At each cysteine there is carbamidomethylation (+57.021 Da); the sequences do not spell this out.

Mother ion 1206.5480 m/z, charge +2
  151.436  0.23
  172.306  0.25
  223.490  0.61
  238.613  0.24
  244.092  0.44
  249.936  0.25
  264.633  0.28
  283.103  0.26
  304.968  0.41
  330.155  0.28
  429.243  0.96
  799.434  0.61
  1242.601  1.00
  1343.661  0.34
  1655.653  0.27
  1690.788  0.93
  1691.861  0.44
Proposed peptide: SSSLDMTPYSTPQMSPATTPANK (toss-up, 60%)
Observed mass: 2411.081 Da
Peak labels: y_12 (1242.601); y_4 (429.243); y_16 (1690.788); y_8 (799.434); b_3-H2O (244.092); y_13 (1343.661)

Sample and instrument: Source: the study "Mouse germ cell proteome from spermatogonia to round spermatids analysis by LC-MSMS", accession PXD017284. Sample: Mus musculus. Conditions of this sample: material: male germ cells; fraction: fraction 3. enzyme=trypsin. Tandem mass spectra were obtained on Q Exactive HF by means of HCD fragmentation.